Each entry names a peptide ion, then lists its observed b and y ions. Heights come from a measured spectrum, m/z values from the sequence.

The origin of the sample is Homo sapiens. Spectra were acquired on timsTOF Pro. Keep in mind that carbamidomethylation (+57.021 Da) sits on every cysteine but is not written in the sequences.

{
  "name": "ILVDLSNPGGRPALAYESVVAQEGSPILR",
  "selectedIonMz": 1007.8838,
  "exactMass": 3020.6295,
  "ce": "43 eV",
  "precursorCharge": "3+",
  "data": [[227.18,62,"b2"],[288.20,45,"y2"],[326.24,31,"b3"],[401.29,9,"y3"],[441.27,41,"b4"],[450.25,68,"y8(2+)"],[498.34,71,"y4"],[535.30,39,"y10(2+)"],[554.35,79,"b5"],[585.37,34,"y5"],[628.35,29,"y12(2+)"],[641.39,18,"b6"],[642.39,100,"y6"],[645.86,53,"b13(2+)"],[692.88,56,"y13(2+)"],[702.40,60,"b14(2+)"],[755.43,58,"b7"],[771.44,63,"y7"],[819.45,47,"b16(2+)"],[852.48,39,"b8"],[883.98,10,"b17(2+)"],[899.49,27,"y8"],[927.49,37,"b18(2+)"],[970.53,83,"y9"],[977.03,30,"b19(2+)"],[1026.56,50,"b20(2+)"],[1028.56,8,"y19(2+)"],[1057.07,37,"y20(2+)"],[1062.08,16,"b21(2+)"],[1069.60,60,"y10"],[1085.58,35,"y21(2+)"],[1122.63,41,"b11"],[1126.11,30,"b22(2+)"],[1134.11,50,"y22(2+)"],[1190.63,27,"b23(2+)"],[1191.13,63,"y23(2+)"],[1234.65,47,"y24(2+)"],[1255.70,43,"y12"],[1290.72,40,"b13"],[1291.19,30,"y25(2+)"],[1348.70,47,"y26(2+)"],[1398.24,24,"y27(2+)"],[1547.81,8,"y14"]]
}

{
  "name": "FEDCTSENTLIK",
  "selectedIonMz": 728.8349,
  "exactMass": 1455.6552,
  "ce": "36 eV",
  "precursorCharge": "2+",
  "data": [[260.20,95,"y2"],[277.12,62,"b2"],[373.28,85,"y3"],[392.15,100,"b3"],[474.33,29,"y4"],[552.18,80,"b4"],[588.37,56,"y5"],[653.22,43,"b5"],[717.41,65,"y6"],[740.26,55,"b6"],[804.45,32,"y7"],[905.49,79,"y8"],[983.34,30,"b8"],[1065.52,48,"y9"],[1084.39,60,"b9"],[1180.55,51,"y10"],[1197.47,37,"b10"],[1309.59,55,"y11"]]
}

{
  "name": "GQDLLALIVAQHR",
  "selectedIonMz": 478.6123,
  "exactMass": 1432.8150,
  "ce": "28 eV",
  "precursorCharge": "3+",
  "data": [[301.11,15,"b3"],[312.18,43,"y2"],[362.22,25,"y6(2+)"],[418.76,12,"y7(2+)"],[440.24,5,"y3"],[454.28,11,"y8(2+)"],[511.27,68,"y4"],[598.32,23,"b6"],[610.34,100,"y5"],[723.43,47,"y6"],[836.51,18,"y7"],[907.55,38,"y8"],[1020.63,8,"y9"]]
}

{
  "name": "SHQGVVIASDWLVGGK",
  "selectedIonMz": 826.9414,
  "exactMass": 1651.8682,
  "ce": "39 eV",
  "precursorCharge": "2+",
  "data": [[225.10,43,"b2"],[261.16,41,"y3"],[353.16,38,"b3"],[360.22,36,"y4"],[410.18,76,"b4"],[473.31,36,"y5"],[509.25,100,"b5"],[608.32,38,"b6"],[659.39,52,"y6"],[721.40,33,"b7"],[774.41,19,"y7"],[792.44,15,"b8"],[861.45,35,"y8"],[879.47,33,"b9"],[932.48,62,"y9"],[994.50,43,"b10"],[1045.57,7,"y10"],[1144.64,35,"y11"],[1243.70,16,"y12"],[1293.66,24,"b12"],[1300.73,8,"y13"],[1392.73,36,"b13"],[1428.78,24,"y14"]]
}

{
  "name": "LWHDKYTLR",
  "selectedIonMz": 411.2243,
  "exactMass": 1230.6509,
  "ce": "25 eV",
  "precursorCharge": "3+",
  "data": [[300.17,43,"b2"],[389.25,81,"y3"],[437.23,39,"b3"],[466.75,89,"y7(2+)"],[552.26,27,"b4"],[552.31,42,"y4"],[559.79,76,"y8(2+)"],[680.41,58,"y5"],[795.44,100,"y6"],[932.49,20,"y7"]]
}

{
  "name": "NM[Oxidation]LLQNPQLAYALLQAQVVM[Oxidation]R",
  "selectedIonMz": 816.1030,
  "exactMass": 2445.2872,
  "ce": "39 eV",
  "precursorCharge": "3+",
  "data": [[262.09,59,"b2"],[322.15,21,"y2"],[375.17,50,"b3"],[421.22,83,"y3"],[424.23,53,"y7(2+)"],[480.77,57,"y8(2+)"],[488.25,94,"b4"],[520.29,28,"y4"],[572.83,55,"y10(2+)"],[616.31,56,"b5"],[648.35,72,"y5"],[654.36,66,"y11(2+)"],[719.39,57,"y6"],[730.36,52,"b6"],[827.41,11,"b7"],[847.45,100,"y7"],[858.98,57,"y15(2+)"],[955.47,47,"b8"],[960.53,18,"y8"],[1068.55,36,"b9"],[1073.61,54,"y9"],[1139.59,45,"b10"],[1144.65,50,"y10"],[1307.71,39,"y11"],[1378.75,74,"y12"]]
}

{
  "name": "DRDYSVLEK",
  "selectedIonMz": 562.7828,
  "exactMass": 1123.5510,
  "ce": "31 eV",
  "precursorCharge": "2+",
  "data": [[276.16,76,"y2"],[387.16,51,"b3"],[389.24,39,"y3"],[550.23,44,"b4"],[637.26,100,"b5"],[736.33,55,"b6"],[738.40,74,"y6"],[849.41,44,"b7"],[853.43,52,"y7"],[978.45,34,"b8"]]
}

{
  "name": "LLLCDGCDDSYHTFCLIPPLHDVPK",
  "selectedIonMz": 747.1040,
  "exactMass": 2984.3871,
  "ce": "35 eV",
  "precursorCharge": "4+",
  "data": [[227.18,58,"b2"],[244.17,39,"y2"],[340.26,30,"b3"],[343.23,16,"y3"],[403.23,41,"y7(2+)"],[451.76,53,"y8(2+)"],[458.26,19,"y4"],[500.29,26,"b4"],[595.32,32,"y5"],[615.32,48,"b5"],[768.92,43,"y13(2+)"],[775.82,42,"b13(2+)"],[805.46,48,"y7"],[832.37,27,"b7"],[837.45,34,"y14(2+)"],[849.35,26,"b14(2+)"],[902.51,100,"y8"],[929.37,30,"b15(2+)"],[962.49,38,"y16(2+)"],[1015.59,6,"y9"],[1042.45,19,"b17(2+)"],[1077.52,13,"y18(2+)"],[1128.68,28,"y10"],[1157.54,30,"y19(2+)"],[1186.05,7,"y20(2+)"],[1243.56,56,"y21(2+)"],[1435.78,12,"y12"]]
}

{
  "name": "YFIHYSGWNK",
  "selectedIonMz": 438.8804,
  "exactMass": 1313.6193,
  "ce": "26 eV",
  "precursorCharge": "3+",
  "data": [[261.16,29,"y2"],[311.14,22,"b2"],[406.19,8,"b6(2+)"],[446.21,100,"y7(2+)"],[447.24,20,"y3"],[502.75,36,"y8(2+)"],[504.26,24,"y4"],[561.28,25,"b4"],[576.29,27,"y9(2+)"],[591.29,28,"y5"],[754.35,36,"y6"],[868.40,9,"b7"],[891.41,24,"y7"],[1004.49,10,"y8"]]
}